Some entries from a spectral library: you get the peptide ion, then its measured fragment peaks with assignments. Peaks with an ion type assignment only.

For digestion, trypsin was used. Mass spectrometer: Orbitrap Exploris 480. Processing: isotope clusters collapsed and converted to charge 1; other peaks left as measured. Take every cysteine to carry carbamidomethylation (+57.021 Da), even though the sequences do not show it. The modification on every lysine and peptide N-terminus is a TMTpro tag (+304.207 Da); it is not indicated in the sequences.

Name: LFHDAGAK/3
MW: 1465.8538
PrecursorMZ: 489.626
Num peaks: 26
110.0707 100 H immonium
120.0803 9 F immonium
159.0758 2 internal-DA-CO
187.0705 1 internal-DA
244.0922 1 internal-DAG
253.0920 9 internal-HD
257.1384 2 internal-FH-CO
285.1329 2 internal-FH
305.2130 7 whole tag
390.3017 6 a1
400.1603 5 internal-FHD
400.2242 2 b4-H2O(2+)
418.2966 42 b1
451.3176 16 y1
451.7527 2 y6(2+)
522.3544 7 y2
537.3694 8 a2
565.3640 64 b2
579.3755 21 y3
650.4118 15 y4
674.4280 7 a3
702.4225 17 b3
765.4383 11 y5
817.4493 46 b4
888.4856 4 b5
945.5070 7 b6
Certainty: 99%

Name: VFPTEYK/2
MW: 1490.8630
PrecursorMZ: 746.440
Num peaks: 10
305.2138 52 whole tag
376.2863 61 a1
404.2817 100 b1
451.3183 16 y1
551.3491 81 b2
614.3790 30 y2
743.4220 14 y3
941.5257 92 y5
1088.5920 30 y6
1491.8607 89 parent
Certainty: 98%

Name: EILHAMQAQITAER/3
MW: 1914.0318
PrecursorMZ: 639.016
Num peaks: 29
110.0708 100 H immonium
158.0922 2 y1-NH3
175.1186 15 y1
181.1081 3 internal-HA-CO
200.1025 2 internal-QA
209.1026 3 internal-HA
242.1489 3 internal-QI
305.2137 11 whole tag
331.1424 3 internal-AMQ
402.1796 2 internal-AMQA
434.2559 12 b1
476.2447 8 y4
547.3397 27 b2
589.3282 4 y5
632.4294 3 a3
660.4230 74 b3
717.3876 11 y6
769.4867 9 a4
788.4234 21 y7
797.4823 45 b4
868.5179 26 b5
898.4742 2 y8-H2O
899.4542 4 y8-NH3
916.4818 20 y8
999.5598 4 b6
1047.5215 26 y9
1118.5585 33 y10
1127.6172 4 b7
1255.6154 12 y11
Certainty: 99%

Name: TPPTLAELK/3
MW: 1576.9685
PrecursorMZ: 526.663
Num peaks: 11
173.0918 17 internal-AE-CO
185.1279 10 internal-LA
201.0865 8 internal-AE
305.2146 14 whole tag
406.2611 69 b1
451.3189 100 y1
564.4034 41 y2
683.4035 67 b4-H2O
693.4464 29 y3
701.4135 70 b4
764.4815 14 y4
Certainty: 99%